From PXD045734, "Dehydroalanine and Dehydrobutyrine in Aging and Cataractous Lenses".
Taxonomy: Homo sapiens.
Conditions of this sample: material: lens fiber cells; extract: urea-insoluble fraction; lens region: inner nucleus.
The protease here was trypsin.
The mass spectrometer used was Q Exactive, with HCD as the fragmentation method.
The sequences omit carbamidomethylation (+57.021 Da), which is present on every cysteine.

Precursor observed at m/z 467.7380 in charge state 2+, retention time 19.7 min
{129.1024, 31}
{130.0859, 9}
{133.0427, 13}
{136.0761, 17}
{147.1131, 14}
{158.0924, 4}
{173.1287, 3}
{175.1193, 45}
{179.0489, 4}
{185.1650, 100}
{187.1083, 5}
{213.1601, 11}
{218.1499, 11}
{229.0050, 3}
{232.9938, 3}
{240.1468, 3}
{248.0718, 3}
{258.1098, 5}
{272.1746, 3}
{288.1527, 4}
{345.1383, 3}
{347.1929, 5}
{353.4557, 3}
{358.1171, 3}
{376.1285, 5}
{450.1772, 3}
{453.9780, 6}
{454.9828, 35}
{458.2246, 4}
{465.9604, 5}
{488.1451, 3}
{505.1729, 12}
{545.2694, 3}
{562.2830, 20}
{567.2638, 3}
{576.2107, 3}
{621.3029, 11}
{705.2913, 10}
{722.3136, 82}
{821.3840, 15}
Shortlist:
1. LVCSQEAK (high, 99%)
Formula: C38H67N11O14S; Calculated mass: 933.4590 Da; Bonds covered: 6 of 7; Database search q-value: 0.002; From protein: Cytidine deaminase (CDA, P32320); Specificity: one end was not made by the enzyme; Residues whose order the peaks leave open: S4-Q5
Explained peaks: 185.17 [a2], 722.31 [y6], 129.10 [y1-H2O], 562.28 [y5], 821.38 [y7], 147.11 [y1], 133.04 [C(cam) immonium], 505.17 [int(CSQE)], 213.16 [b2], 218.15 [y2], 705.29 [y6-NH3], 130.09 [y1-NH3], 258.11 [int(QE)], 376.13 [int(CSQ)], 347.19 [y3], 458.22 [y4-NH3], 248.07 [int(CS)], 345.14 [int(SQE)], 358.12 [int(CSQ-H2O)]